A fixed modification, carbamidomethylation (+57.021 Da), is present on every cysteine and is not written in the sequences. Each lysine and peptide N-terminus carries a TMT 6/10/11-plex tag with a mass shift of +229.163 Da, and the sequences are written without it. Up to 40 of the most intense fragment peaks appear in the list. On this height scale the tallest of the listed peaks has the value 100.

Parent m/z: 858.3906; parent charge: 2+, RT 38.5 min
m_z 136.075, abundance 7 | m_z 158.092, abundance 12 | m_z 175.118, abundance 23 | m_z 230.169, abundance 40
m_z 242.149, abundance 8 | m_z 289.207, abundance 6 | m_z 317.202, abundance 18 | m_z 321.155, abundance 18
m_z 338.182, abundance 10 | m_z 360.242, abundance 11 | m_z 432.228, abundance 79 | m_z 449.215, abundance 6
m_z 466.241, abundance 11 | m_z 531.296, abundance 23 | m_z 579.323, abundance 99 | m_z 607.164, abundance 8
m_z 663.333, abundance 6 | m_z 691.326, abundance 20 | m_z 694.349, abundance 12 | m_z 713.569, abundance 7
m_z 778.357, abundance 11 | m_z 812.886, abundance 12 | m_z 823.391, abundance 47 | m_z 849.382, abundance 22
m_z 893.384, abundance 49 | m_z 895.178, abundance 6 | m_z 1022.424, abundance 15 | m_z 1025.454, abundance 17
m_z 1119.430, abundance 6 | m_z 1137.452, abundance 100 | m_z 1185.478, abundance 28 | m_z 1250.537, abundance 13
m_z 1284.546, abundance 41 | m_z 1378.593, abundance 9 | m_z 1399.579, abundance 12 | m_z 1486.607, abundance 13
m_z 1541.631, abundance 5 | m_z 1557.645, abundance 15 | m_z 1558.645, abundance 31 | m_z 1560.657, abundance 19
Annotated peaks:
immonium Y: 136.075
y1-NH3+: 158.092
y1+: 175.118
intact tag: 230.169
int LQ: 242.149
a1+: 289.207
b1+: 317.202
y2-NH3+: 321.155
y2+: 338.182
b2+: 432.228
y3-NH3+: 449.215
y3+: 466.241
b3+: 531.296
y4+: 579.323
a4+: 663.333
b4+: 691.326
y5+: 694.349
b5+: 778.357
y6+: 823.391
precursor-H2O++: 849.382
b6+: 893.384
b7+: 1022.424
y8+: 1025.454
b8+: 1137.452
y9+: 1185.478
b9+: 1250.537
y10+: 1284.546
b10+: 1378.593
y11+: 1399.579
Proposed sequence: SDVCSDEDLQYR - 99%
Molecular formula: C67[13C]4H111N18[15N]O28S
Calculated mass: 1714.7671 Da
Precursor mass error: -0.3 ppm
Share of listed intensity explained: 85%
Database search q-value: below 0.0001
Source protein: enoyl-CoA hydratase (HADHA, A0ABI7XMS2)
Taxon: Felis catus
Stretches of unproven order: none

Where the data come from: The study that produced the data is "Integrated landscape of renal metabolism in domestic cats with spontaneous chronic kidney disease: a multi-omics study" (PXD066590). Source organism: Felis catus. Sample conditions: material: kidney cortex. Enzymatic digestion was performed using trypsin. Tandem mass spectra were obtained on Orbitrap Fusion Lumos.